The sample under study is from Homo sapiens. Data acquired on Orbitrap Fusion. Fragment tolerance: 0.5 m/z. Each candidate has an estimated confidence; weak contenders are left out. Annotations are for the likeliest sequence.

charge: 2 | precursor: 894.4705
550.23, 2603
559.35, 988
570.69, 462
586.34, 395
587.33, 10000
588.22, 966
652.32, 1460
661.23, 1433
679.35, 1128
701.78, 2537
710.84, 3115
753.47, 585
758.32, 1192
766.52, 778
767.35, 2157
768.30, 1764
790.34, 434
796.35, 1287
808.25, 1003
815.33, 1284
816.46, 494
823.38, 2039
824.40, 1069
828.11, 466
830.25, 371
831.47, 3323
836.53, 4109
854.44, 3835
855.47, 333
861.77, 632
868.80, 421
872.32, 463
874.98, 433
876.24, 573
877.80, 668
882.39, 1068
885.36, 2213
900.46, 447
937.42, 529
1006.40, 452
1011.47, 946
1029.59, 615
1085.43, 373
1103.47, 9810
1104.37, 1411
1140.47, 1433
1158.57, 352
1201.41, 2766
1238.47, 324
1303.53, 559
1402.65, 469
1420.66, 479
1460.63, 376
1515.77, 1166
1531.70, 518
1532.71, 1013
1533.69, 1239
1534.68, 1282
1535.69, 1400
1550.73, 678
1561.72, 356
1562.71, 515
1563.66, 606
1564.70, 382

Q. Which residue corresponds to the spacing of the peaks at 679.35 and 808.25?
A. A gap of 128.90 fits glutamate (E), residue mass 129.04.

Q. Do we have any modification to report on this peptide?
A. Yes, report a TMT 6/10/11-plex tag on the N-terminus, a TMT 6/10/11-plex tag on K1 and phosphorylation on S3.

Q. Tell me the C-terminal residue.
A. Arginine, symbol R.

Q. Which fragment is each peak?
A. 550.23: y4 | 679.35: y5 +E | 808.25: y6 +E | 937.42: y7 +E | 1104.37: y8 +S[Phospho] | 1201.41: y9 +P | 587.33: b1 +[TMT6plex]-K[TMT6plex] | 1238.47: b6 | 661.23: y5-H2O | 790.34: y6-H2O | 1006.40: y8-H3PO4 | 1103.47: y9-H3PO4 | 753.47: b3-H3PO4 | 882.39: b4-H3PO4 | 1011.47: b5-H3PO4 | 1140.47: b6-H3PO4 | 570.69: b6-H3PO4 2+ | 1303.53: b7-H3PO4 | 652.32: b7-H3PO4 2+ | 1402.65: b8-H3PO4 | 1515.77: b9-H3PO4 | 758.32: b9-H3PO4 2+ | 559.35: a1 | 823.38: a3 | 701.78: b8-H3PO4 2+ or b7 2+ | 885.36: prec-H2O 2+ | 588.22: b1 M+1

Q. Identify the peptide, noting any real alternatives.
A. [TMT6plex]-K[TMT6plex]PS[Phospho]EEEYVIR
Match probability: 0.99